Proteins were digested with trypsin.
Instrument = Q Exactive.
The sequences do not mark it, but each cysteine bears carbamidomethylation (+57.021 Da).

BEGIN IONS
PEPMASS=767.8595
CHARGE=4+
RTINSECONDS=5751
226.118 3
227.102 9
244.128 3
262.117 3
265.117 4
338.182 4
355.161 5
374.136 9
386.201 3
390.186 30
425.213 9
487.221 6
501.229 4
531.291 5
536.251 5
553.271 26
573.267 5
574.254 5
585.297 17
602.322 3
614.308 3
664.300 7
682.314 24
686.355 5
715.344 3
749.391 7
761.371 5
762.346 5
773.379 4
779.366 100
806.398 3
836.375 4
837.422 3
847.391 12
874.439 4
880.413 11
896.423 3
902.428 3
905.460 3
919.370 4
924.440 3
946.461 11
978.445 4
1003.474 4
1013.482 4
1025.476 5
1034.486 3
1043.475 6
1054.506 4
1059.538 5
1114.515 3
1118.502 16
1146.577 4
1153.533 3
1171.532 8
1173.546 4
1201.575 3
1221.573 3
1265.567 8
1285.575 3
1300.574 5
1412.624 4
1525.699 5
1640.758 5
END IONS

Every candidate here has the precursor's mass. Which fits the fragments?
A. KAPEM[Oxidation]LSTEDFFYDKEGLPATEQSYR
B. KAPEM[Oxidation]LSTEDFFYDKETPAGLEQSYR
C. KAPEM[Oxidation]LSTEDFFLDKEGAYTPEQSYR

Answer: C, KAPEM[Oxidation]LSTEDFFLDKEGAYTPEQSYR.

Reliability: 0.99
Peak assignments:
227.10: int. PE
244.13: int. DK
265.12: int. YT
338.18: y2
355.16: int. PEQ
374.14: int. PEM[Oxidation]
386.20: int. KEGA
390.19: y6++
425.21: y3
487.22: int. PEM[Oxidation]L
536.25: y4-NH3
553.27: y4
573.27: b5
574.25: int. PEM[Oxidation]LS
664.30: y5-H2O
682.31: y5
686.36: b6
762.35: y6-NH3
773.38: b7
779.37: y6
874.44: b8
880.41: y7
902.43: y15++
1003.47: b9
1013.48: b18++
1025.48: y8-H2O
1043.48: y8
1054.51: b10-CH4SO
1114.52: y9
1118.50: b10
1153.53: y10-H2O
1171.53: y10
1201.58: b11-CH4SO
1265.57: b11
1300.57: y11
1412.62: b12
1640.76: b14